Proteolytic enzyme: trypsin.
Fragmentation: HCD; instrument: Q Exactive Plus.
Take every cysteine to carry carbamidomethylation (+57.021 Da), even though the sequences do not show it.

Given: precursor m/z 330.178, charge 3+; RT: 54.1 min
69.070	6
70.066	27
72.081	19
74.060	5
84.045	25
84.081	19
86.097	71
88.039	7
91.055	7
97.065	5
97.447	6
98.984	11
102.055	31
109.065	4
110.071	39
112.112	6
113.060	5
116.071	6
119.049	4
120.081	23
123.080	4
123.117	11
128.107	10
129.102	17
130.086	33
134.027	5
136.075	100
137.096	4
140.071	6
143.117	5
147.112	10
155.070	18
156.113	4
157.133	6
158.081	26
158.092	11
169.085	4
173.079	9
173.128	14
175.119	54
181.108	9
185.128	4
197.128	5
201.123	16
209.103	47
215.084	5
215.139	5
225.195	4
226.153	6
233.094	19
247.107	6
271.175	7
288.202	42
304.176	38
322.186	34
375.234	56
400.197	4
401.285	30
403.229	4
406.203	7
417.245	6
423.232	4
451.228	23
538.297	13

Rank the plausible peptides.
HALEYSLR (prob. 99%)

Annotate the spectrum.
{"imm E-H2O": 84.05, "imm L/I": 86.10, "imm E": 102.06, "imm H": 110.07, "imm Y": 136.08, "internal-AL-CO": 157.13, "y_1-NH3": 158.09, "internal-SL-CO": 173.13, "y_1": 175.12, "a_2": 181.11, "internal-AL": 185.13, "internal-SL": 201.12, "b_2": 209.10, "y_2-NH3": 271.18, "y_2": 288.20, "b_3-H2O": 304.18, "b_3": 322.19, "y_3": 375.23, "a_4": 423.23, "b_4": 451.23, "y_4": 538.30}

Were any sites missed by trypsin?
Count: 0.

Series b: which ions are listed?
b2, b3 and b4.

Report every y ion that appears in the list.
y1, y2, y3 and y4.